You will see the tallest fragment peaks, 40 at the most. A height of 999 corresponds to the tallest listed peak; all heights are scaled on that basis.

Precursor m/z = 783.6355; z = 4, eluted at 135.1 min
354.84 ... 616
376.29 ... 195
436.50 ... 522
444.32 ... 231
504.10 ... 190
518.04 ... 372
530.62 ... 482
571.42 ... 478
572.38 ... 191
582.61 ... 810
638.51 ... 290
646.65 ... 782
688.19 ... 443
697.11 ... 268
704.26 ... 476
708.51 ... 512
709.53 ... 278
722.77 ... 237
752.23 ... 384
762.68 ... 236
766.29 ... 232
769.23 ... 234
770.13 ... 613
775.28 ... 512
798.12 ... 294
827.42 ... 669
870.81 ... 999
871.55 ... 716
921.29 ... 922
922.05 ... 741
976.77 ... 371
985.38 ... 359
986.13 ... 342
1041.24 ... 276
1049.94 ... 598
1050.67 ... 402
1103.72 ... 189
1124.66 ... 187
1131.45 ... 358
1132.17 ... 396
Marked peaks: 376.29 -> y1, 638.51 -> y9(2+), 769.23 -> y11(2+), 870.81 -> y13(2+), 921.29 -> y14(2+), 985.38 -> y15(2+), 1049.94 -> y16(2+), 1131.45 -> y17(2+), 571.42 -> b3, 708.51 -> b4, 354.84 -> b4(2+), 871.55 -> b5, 436.50 -> b5(2+), 518.04 -> b6(2+), 582.61 -> b7(2+), 697.11 -> b9(2+), 798.12 -> b11(2+), 444.32 -> a2, 646.65 -> b8(2+) or y3, 572.38 -> b3 isotope, 709.53 -> b4 isotope
Sequence: (+229.16)-ELVHYYEQTSDMMTDAVNENRK(+229.16) 0.99
PTMs: a TMT 6/10/11-plex tag on the N-terminus and a TMT 6/10/11-plex tag on K22
Calculated monoisotopic mass: 3130.5105 Da
Intensity explained: 58%
Bond coverage: 10 of 21
Organism: Homo sapiens
Observed mass: 3130.513 Da

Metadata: In terms of species, the sample is from Homo sapiens. The proteins underwent trypsin digestion. Mass spectrometer Orbitrap Fusion Lumos, fragmentation CID. Fragment m/z values are accurate only to about 0.5.